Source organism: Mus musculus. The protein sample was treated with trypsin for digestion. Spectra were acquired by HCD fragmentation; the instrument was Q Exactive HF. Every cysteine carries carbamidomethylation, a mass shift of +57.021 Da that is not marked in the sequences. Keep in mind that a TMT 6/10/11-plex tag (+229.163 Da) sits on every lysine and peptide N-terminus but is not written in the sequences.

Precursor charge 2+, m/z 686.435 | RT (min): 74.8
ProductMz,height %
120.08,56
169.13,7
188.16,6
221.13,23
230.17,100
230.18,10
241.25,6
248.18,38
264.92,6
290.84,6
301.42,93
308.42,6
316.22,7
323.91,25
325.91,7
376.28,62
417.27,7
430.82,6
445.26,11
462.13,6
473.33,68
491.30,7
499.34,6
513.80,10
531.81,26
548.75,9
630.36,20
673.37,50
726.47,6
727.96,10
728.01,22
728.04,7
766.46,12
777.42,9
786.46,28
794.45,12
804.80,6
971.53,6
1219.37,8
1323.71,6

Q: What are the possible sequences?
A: NTIDLLPK, probability 98%

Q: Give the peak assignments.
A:
230.17 → cleaved tag
316.22 → a1
376.28 → y1
417.27 → a2
445.26 → b2
473.33 → y2
673.37 → b4
786.46 → b5

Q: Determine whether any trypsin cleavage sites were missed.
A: None present.